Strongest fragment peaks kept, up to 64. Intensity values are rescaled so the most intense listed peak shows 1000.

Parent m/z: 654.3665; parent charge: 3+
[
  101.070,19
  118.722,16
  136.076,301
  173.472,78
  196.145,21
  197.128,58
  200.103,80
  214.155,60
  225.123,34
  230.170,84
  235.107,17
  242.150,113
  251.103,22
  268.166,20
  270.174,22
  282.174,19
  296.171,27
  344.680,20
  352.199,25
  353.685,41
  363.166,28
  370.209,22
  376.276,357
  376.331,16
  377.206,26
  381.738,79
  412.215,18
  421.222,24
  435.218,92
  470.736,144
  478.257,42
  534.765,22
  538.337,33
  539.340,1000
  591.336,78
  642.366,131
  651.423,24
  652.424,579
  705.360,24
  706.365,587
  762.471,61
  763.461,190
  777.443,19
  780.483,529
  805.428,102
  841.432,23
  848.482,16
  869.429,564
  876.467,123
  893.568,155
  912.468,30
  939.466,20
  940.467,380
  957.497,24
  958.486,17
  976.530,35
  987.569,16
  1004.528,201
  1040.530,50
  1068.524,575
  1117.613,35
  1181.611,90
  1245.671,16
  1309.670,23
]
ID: [+229.1629]-M[+15.9949]TLDYAQIQIYK[+229.1629], probability 99%
Mods: a TMT 6/10/11-plex tag on the N-terminus, oxidation on M1 and a TMT 6/10/11-plex tag on K12; Matched intensity: 87%; Neutral mass: 1960.078 Da; Residues whose order the peaks leave open: none
What each peak is: 376.28 [y1]; 539.34 [y2]; 270.17 [y2++]; 652.42 [y3]; 780.48 [y4]; 893.57 [y5]; 377.21 [b1]; 478.26 [b2]; 591.34 [b3]; 706.37 [b4]; 869.43 [b5]; 940.47 [b6]; 1068.52 [b7]; 1181.61 [b8]; 1309.67 [b9]; 762.47 [y4-H2O]; 763.46 [y4-NH3]; 642.37 [b4-CH4SO]; 805.43 [b5-CH4SO]; 876.47 [b6-CH4SO]; 1004.53 [b7-CH4SO]; 1117.61 [b8-CH4SO]; 1245.67 [b9-CH4SO]; 841.43 [a5]; 912.47 [a6]; 1040.53 [a7]; 200.10 [internal AQ]; 214.16 [internal QI-CO]; 235.11 [internal YA]; 242.15 [internal QI]; 363.17 [internal YAQ]; 370.21 [internal QIQ]; 101.07 [immonium Q]; 136.08 [immonium Y]; 230.17 [intact tag]

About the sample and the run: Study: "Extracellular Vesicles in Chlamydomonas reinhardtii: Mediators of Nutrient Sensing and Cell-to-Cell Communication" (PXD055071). Taxon: Chlamydomonas reinhardtii. Conditions of this sample: material: extracellular vesicles from culture medium. Enzyme: trypsin. The spectra come from Orbitrap Fusion, and fragmentation was by HCD.